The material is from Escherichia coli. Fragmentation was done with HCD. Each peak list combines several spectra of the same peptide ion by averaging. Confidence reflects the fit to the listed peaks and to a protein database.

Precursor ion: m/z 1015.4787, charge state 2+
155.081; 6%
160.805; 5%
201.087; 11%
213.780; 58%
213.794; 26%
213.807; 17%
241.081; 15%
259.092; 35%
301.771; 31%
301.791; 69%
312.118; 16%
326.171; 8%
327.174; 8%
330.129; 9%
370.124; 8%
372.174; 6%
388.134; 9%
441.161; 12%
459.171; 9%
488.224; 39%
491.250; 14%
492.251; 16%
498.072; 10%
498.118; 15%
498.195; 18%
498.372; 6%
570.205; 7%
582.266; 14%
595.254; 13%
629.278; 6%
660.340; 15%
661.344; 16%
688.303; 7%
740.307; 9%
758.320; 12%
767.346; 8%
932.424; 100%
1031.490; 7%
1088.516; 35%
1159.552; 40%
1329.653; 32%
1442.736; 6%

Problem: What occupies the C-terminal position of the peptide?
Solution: Phenylalanine, written F.

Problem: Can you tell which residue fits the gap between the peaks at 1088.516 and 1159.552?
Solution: Between the peaks lies a gap of 71.036, matching alanine (A), for which the residue mass is 71.037.

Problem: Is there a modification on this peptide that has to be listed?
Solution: No, none to report.

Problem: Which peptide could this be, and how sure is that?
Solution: EAEEELGIAGVPFAEHGQF, 99%

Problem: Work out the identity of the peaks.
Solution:
- b2, 201.09
- internal EE-H2O, 241.08
- internal EE, 259.09
- b3-H2O, 312.12
- b3, 330.13
- internal EEE-H2O, 370.12
- internal EEL, 372.17
- internal EEE, 388.13
- b4-H2O, 441.16
- b4, 459.17
- y4, 488.22
- b5-H2O, 570.21
- internal PFAEH, 582.27
- y6, 688.30
- b7-H2O, 740.31
- b7, 758.32
- y8, 932.42
- y9, 1031.49
- y10, 1088.52
- y11, 1159.55
- y13, 1329.65
- y14, 1442.74